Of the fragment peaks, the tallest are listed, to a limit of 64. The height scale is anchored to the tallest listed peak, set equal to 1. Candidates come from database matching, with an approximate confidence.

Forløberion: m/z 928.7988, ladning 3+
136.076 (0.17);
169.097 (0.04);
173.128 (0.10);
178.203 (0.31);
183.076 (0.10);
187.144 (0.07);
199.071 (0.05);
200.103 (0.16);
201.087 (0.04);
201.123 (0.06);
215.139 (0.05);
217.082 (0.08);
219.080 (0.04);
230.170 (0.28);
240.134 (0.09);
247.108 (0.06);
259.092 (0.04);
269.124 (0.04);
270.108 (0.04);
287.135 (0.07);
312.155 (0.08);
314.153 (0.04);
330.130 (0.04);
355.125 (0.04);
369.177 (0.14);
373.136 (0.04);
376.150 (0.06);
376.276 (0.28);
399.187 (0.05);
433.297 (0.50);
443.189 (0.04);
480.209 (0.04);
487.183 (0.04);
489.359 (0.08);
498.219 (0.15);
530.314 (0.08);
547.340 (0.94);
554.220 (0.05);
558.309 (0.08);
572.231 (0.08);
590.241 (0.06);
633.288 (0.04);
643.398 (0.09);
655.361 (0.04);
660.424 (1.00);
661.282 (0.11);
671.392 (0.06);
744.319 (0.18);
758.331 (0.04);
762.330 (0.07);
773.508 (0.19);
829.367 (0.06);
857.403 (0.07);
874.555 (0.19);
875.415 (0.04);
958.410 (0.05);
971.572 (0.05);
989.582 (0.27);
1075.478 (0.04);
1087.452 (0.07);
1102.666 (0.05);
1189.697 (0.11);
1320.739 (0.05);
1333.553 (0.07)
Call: AQSSSEPAAEEYTLMSIDTIINGK[TMT6plex] (0.99)
PTMs: a TMT 6/10/11-plex tag on K24 | Theoretical neutral mass: 2783.3738 Da | Bond coverage: 17 of 23 | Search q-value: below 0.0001 | Taxon: Mus musculus
Peaks accounted for: 136.076 immonium Y, 169.097 PA internal, 173.128 SI-CO internal, 183.076 b2-NH3, 187.144 TL-CO internal, 199.071 SE-H2O internal, 200.103 b2, 201.087 AE internal, 201.123 SI internal, 215.139 TL internal, 217.082 SE internal, 219.080 MS internal, 230.170 whole tag, 240.134 PAA internal, 259.092 EE internal, 269.124 b3-H2O, 270.108 b3-NH3, 287.135 b3, 330.130 AEE internal, 369.177 EPAA internal, 376.276 y1, 433.297 y2, 443.189 b5-H2O, 498.219 PAAEE internal, 530.314 y3-NH3, 547.340 y3, 572.231 b6-H2O, 590.241 b6, 643.398 y4-NH3, 660.424 y4, 661.282 PAAEEY internal, 758.331 b8, 773.508 y5, 829.367 b9, 874.555 y6, 958.410 b10, 971.572 y7-H2O, 989.582 y7, 1087.452 b11, 1102.666 y8, 1189.697 y9, 1320.739 y10, 1333.553 b13-H2O

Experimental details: The specimen is from Mus musculus. The sample was digested using trypsin. The spectra come from Orbitrap Fusion Lumos, and fragmentation was by HCD.